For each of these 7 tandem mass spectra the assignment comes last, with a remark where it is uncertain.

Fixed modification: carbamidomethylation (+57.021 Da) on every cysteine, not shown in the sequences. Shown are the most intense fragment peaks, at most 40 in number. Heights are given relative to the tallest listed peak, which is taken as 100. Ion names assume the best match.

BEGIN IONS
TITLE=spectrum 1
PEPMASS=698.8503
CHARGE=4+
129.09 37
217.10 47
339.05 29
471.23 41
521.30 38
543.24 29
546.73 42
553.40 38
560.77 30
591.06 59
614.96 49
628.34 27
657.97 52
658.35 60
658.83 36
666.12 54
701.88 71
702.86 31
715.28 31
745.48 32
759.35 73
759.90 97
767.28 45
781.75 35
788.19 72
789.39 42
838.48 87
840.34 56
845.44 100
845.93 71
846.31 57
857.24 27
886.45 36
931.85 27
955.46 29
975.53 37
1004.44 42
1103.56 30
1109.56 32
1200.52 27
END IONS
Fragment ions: y4 at 471.23, y7 at 838.48, y8 at 975.53, y9 at 1103.56, y11²⁺ at 658.35, y12²⁺ at 701.88, y13²⁺ at 759.90, y20³⁺ at 745.48, b2 at 217.10, b9 at 1004.44, y1-H2O at 129.09, b8-H2O at 857.24, b10-H2O²⁺ or y9-H2O²⁺ at 543.24, y15²⁺ or b16²⁺ at 845.44
Putative peptide: SETLKDNSEVGDN[Deamidated]SLVQHPNRPLNK
Certainty: 90%
Modified residues: deamidation on N13
Monoisotopic mass: 2791.3737 Da
Explained intensity: 40%
Taxon: Trichodesmium erythraeum

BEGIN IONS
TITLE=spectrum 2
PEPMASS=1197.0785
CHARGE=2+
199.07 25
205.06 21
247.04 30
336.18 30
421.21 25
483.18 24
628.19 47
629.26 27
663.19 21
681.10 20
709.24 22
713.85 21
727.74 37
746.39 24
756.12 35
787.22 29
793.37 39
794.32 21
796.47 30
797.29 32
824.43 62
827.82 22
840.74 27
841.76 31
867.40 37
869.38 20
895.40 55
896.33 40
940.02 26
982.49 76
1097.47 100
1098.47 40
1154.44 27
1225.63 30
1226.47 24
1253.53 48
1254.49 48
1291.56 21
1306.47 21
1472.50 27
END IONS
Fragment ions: y2 at 247.04, b5 at 628.19, b7 at 824.43, b8 at 895.40, b9 at 982.49, b10 at 1097.47, b11 at 1154.44, b12 at 1253.53, b14²⁺ at 727.74, a2 at 199.07, a7 at 796.47, a8 at 867.40, b8 13C at 896.33, b10 13C at 1098.47
Putative peptide: ILMNRPVASN[Deamidated]GVNSEDLMGFLD
Certainty: 90%
Modified residues: deamidation on N10
Monoisotopic mass: 2392.1403 Da
Explained intensity: 49%
Taxon: Trichodesmium erythraeum

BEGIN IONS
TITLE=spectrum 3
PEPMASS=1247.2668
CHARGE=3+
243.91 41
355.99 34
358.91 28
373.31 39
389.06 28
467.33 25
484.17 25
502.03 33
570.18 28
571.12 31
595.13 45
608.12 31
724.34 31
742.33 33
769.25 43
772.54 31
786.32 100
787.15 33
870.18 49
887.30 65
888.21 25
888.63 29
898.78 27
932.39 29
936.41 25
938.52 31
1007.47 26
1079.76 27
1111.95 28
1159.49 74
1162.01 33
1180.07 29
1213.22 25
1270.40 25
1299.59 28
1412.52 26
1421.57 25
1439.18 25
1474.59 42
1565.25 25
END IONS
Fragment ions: y3 at 389.06, y6 at 786.32, y7 at 887.30, y14 at 1474.59, y28²⁺ at 1421.57, y32³⁺ at 1079.76, b4 at 502.03, b23²⁺ at 1162.01, y6-NH3 at 769.25, b3-NH3 at 355.99, y28-NH3²⁺ or y28-H2O²⁺ at 1412.52, y6 13C at 787.15, y7 13C at 888.21
Putative peptide: EDQELLGLYATGIDGGM[Oxidation]VSLADGSTAASLTPYHVDR picked at isotope +1
Certainty: 60%

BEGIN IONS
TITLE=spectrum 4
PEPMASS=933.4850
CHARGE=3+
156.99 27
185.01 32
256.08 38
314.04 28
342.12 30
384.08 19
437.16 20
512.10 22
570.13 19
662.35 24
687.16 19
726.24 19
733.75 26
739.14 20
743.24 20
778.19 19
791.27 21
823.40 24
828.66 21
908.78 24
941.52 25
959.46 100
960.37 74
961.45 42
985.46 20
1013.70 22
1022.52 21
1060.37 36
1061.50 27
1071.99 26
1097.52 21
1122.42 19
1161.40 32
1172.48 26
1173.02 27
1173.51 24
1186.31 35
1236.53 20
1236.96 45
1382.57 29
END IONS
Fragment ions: y6 at 662.35, y9 at 959.46, y10 at 1060.37, y11 at 1161.40, y17²⁺ at 908.78, y20²⁺ at 1071.99, y21²⁺ at 1122.42, y22²⁺ at 1173.02, y24²⁺ at 1236.96, b2 at 185.01, b3 at 256.08, b5 at 384.08, y9-H2O at 941.52, b6-H2O at 437.16, y1-H2O or a2 at 156.99, y7 or y15²⁺ at 791.27, y9 13C at 960.37, y10 13C at 1061.50
Putative peptide: AIAAGATTVNIPDTVGYTTPAEFGGLIR with a sodium ion in place of a proton (+21.982 Da); the site is not settled
Certainty: 40%

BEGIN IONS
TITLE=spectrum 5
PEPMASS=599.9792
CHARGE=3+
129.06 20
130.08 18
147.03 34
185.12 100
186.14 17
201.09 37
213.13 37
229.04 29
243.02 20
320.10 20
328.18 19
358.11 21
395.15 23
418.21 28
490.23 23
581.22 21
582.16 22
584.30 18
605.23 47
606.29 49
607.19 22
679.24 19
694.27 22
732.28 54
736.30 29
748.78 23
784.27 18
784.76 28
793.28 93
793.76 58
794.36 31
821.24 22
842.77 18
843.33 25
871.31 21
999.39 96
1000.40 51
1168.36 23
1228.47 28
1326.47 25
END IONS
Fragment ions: y1 at 147.03, y4 at 418.21, y9 at 999.39, y11 at 1228.47, y12²⁺ at 679.24, y13²⁺ at 736.30, y14²⁺ at 793.28, y15²⁺ at 843.33, b2 at 213.13, b3 at 328.18, y1-H2O at 129.06, y2-NH3 at 243.02, y14-H2O²⁺ at 784.27, b13-H2O²⁺ at 732.28, a2 at 185.12, y9 13C at 1000.40
Putative peptide: LVDLETQPSVFETGIK with a sodium ion in place of a proton (+21.982 Da) (unlocalised)
Certainty: 90%
Taxon: Trichodesmium erythraeum

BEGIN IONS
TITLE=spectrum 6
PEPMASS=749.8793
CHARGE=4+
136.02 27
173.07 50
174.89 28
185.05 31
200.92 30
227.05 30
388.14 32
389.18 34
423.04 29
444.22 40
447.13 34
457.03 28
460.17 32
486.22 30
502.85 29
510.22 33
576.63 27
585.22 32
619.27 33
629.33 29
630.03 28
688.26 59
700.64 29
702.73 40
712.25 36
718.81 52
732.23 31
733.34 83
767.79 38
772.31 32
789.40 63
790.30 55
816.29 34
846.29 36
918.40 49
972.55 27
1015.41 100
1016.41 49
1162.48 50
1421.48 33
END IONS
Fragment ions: y7 at 918.40, y11 at 1421.48, y12²⁺ at 767.79, b4 at 486.22, b5 at 585.22, b6 at 732.23, b7 at 789.40, b9 at 1015.41, b10 at 1162.48, b7-NH3 at 772.31, immonium Y at 136.02, b9 13C at 1016.41
Putative peptide: RITDVFGPEFVTVICLDDYHSLDRK picked at isotope +1
Certainty: 90%
Modified residues: only the fixed ones
Monoisotopic mass: 2994.4909 Da
Explained intensity: 34%
Taxon: Trichodesmium erythraeum

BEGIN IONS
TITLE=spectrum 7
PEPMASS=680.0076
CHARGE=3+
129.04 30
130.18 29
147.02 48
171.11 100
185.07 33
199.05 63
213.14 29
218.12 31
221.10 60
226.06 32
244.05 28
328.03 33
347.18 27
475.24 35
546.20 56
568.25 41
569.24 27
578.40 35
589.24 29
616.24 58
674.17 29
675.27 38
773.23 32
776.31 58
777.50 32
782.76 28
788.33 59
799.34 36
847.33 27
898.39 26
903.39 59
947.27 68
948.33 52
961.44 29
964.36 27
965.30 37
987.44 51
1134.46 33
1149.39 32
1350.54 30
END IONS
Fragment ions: y1 at 147.02, y2 at 218.12, y5 at 475.24, y6 at 546.20, y7 at 675.27, y8 at 776.31, y10 at 961.44, y17²⁺ at 898.39, b2 at 244.05, b8 at 964.36, b14²⁺ at 782.76, y1-H2O at 129.04, b3-NH3 at 328.03, y9 or y16²⁺ at 847.33, precursor-H2O³⁺ at 674.17, y8 13C at 777.50
Putative peptide: QDTIQQVEINATEAGSLAK and a sodium ion in place of a proton (+21.982 Da), position not fixed by the fragments
Certainty: 90%
Taxon: Trichodesmium erythraeum

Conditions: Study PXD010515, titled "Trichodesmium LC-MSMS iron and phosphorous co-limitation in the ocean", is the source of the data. Organism: Trichodesmium erythraeum IMS101. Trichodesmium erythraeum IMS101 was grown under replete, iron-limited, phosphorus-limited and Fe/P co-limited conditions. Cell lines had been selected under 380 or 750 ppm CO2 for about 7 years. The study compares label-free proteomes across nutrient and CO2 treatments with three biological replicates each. Recorded for this sample: strain: IMS101. Proteins were cut into peptides with trypsin. Measurements were performed with Orbitrap Fusion as the instrument. The fragment scans are low resolution (about ±0.5 m/z).